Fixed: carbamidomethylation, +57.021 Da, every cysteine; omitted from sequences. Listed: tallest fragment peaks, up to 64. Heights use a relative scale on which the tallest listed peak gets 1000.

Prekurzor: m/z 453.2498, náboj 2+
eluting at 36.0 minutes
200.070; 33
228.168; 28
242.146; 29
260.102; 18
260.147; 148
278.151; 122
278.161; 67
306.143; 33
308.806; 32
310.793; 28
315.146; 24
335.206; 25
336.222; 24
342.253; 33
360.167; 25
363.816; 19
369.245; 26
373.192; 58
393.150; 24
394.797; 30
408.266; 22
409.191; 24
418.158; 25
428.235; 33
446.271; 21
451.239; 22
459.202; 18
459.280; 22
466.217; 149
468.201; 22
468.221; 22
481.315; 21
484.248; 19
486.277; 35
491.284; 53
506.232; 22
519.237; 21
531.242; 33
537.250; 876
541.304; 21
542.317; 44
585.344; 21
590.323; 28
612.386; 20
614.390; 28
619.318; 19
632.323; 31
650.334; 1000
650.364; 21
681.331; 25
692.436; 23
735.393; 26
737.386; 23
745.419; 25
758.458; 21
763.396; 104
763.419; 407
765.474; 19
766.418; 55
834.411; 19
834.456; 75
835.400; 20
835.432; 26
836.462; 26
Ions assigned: 278.151: y2 | 409.191: y3 | 466.217: y4 | 537.250: y5 | 650.334: y6 | 763.419: y7 | 834.456: y8 | 369.245: b4 | 228.168: a3 | 373.192: internal LAGM
Best hit: AALLAGMMK, high, 99%
Modifications: none
Elemental formula: C39H72N10O10S2
Calculated mass: 904.4874 Da
Error: -2.6 ppm
Backbone bonds with an ion: 7 of 8
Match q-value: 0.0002
Protein: Multimodular transpeptidase-transglycosylase PbpX (pbpX, A0A0H3C6C5)
Protein positions: 211-219
Protein's organism: Caulobacter vibrioides
Neutral mass: 904.485 Da
Termini: one end was not made by the enzyme
Stretches of unproven order: M8-K9

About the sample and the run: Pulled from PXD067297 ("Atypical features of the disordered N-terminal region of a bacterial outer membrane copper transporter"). Origin (species): Caulobacter vibrioides NA1000. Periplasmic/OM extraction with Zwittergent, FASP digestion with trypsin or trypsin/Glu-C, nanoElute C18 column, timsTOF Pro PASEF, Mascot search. Cleaved with trypsin. The data come from timsTOF Pro.